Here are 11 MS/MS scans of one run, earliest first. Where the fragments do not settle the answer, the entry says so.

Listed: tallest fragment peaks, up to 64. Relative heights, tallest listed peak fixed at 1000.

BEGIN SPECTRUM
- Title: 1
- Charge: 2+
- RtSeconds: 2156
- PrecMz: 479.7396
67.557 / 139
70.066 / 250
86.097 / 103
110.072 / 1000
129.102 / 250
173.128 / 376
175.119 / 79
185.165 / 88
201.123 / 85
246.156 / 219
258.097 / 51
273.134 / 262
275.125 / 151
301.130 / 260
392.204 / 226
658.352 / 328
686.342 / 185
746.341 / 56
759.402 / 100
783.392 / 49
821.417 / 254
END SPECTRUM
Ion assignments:
- y_1, 175.119
- y_2, 246.156
- y_6, 658.352
- y_7, 821.417
- b_2, 301.130
- a_2, 273.134
- internal SL-CO, 173.128
- internal SL, 201.123
- imm P, 70.066
- imm L/I, 86.097
- imm H, 110.072
Suggested sequence: HYSLDPAR - 70% / HYGTPVER - 10%

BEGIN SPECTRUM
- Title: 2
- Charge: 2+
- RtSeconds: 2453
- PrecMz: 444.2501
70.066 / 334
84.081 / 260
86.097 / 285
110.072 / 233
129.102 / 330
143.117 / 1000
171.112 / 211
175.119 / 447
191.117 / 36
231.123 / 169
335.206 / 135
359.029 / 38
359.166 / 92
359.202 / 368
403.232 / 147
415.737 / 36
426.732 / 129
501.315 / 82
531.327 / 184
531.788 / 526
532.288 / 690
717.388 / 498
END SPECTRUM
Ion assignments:
- y_1, 175.119
- y_3, 403.232
- y_4, 531.327
- y_6, 717.388
- y_6 2+, 359.202
- y_7 2+, 415.737
- b_2, 171.112
- a_2, 143.117
- imm K-NH3, 84.081
- imm L/I, 86.097
Suggested sequence: GLGEKIDR - 85%
Mods: none; From protein: DNA-directed RNA polymerase subunit beta (rpoB, Q88QP2); Position in protein: 1140-1147

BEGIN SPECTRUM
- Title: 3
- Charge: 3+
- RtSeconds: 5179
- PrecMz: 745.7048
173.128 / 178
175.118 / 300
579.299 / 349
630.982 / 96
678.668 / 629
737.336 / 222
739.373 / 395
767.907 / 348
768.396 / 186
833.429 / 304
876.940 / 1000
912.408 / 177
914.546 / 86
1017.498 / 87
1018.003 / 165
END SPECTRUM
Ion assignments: none made
Suggested sequence: unknown

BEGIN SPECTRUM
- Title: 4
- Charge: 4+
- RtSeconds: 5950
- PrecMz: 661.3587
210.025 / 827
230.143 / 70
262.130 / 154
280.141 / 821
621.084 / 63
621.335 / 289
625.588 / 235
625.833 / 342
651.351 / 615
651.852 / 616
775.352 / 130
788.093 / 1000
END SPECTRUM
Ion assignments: none made
Suggested sequence: unassigned

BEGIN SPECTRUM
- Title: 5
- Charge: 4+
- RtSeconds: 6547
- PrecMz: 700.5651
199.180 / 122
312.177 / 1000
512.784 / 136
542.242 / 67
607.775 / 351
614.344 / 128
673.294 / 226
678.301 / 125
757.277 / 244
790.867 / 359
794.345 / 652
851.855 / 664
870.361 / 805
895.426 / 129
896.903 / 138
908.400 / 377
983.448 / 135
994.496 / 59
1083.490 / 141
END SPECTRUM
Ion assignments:
- y_2, 312.177
- y_6, 678.301
- y_12 2+, 607.775
- y_13 2+, 673.294
- y_16 2+, 794.345
- y_17 2+, 851.855
- y_18 2+, 908.400
- b_7, 757.277
- b_8, 870.361
- b_9, 983.448
- y_10-NH3 2+, 542.242
Suggested sequence: C(+57.02)EPTPDGIIIDGGQMGGGEVHGHGDHR picked at isotope +1 - 90%
Mods: carbamidomethylation on C1

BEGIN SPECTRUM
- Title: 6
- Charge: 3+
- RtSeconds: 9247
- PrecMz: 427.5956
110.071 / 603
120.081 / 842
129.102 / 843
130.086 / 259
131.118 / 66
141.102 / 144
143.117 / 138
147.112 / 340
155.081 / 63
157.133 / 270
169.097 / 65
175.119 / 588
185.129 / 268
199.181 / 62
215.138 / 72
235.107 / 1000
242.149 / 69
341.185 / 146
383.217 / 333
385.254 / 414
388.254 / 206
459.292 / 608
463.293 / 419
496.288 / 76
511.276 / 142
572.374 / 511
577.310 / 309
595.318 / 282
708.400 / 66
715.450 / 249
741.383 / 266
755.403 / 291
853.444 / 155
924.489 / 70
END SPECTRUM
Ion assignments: none made
Suggested sequence: no confident match

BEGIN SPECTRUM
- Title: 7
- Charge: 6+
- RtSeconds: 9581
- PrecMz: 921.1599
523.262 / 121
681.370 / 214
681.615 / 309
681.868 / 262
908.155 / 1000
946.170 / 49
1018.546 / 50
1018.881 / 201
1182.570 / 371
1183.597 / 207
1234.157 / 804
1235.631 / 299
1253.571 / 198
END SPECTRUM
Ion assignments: none made
Suggested sequence: unassigned

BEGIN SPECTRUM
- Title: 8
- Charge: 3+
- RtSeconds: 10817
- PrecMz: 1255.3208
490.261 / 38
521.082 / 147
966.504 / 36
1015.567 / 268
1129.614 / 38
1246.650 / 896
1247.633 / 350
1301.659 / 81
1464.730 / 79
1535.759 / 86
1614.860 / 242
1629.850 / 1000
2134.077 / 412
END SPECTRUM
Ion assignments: none made
Suggested sequence: unknown

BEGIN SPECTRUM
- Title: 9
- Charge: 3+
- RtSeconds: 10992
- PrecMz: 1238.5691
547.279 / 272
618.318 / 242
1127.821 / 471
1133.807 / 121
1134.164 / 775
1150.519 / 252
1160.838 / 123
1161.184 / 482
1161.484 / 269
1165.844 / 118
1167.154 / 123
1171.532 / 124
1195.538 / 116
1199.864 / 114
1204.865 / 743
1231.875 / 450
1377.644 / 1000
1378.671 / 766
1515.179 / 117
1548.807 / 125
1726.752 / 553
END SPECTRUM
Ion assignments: none made
Suggested sequence: no reliable match

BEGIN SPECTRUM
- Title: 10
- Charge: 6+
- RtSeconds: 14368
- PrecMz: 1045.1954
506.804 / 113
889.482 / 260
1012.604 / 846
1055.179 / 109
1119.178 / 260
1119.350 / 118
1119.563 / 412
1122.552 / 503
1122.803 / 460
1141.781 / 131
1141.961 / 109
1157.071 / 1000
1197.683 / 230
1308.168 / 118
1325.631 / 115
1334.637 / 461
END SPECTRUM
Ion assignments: none made
Suggested sequence: unidentified

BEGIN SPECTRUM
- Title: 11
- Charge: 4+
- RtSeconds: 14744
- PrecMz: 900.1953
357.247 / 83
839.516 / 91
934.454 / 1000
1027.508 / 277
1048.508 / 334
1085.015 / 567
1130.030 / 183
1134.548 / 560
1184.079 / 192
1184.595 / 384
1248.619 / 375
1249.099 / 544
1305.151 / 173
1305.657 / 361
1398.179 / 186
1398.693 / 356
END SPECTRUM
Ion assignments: none made
Suggested sequence: unassigned

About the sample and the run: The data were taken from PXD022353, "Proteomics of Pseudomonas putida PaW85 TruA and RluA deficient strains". The sample comes from Pseudomonas putida KT2440. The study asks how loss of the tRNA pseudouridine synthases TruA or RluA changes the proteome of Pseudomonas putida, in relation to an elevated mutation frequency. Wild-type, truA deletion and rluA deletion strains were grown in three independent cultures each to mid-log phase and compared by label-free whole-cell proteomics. The protein sample was treated with trypsin for digestion. The instrument in this experiment was LTQ Orbitrap XL.